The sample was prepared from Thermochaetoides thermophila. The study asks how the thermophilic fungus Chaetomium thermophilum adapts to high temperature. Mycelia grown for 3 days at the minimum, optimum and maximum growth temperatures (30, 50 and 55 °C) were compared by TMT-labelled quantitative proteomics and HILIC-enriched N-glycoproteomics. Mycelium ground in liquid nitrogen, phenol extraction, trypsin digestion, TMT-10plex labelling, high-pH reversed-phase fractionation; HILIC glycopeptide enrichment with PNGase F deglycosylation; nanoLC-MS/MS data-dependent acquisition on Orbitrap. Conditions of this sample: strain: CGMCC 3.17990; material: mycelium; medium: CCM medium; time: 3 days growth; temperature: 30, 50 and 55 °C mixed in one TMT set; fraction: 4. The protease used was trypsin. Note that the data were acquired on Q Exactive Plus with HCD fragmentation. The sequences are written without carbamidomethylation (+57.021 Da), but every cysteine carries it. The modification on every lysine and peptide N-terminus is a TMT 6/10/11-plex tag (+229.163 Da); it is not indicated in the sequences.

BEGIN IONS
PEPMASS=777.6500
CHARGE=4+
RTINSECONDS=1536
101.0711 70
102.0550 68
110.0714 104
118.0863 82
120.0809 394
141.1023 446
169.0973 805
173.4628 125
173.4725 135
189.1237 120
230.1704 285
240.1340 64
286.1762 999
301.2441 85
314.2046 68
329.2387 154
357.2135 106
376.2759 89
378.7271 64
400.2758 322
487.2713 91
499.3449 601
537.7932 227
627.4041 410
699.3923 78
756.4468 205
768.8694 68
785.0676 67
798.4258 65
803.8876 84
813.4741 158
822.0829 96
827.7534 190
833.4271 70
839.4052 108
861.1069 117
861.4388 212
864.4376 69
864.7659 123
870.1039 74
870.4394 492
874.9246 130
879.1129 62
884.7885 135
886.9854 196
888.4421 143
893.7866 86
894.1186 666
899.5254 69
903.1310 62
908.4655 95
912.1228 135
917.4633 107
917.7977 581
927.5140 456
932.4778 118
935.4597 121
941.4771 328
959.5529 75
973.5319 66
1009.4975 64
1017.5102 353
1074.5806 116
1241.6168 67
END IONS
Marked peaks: no ion series assigned
Peptide: no reliable match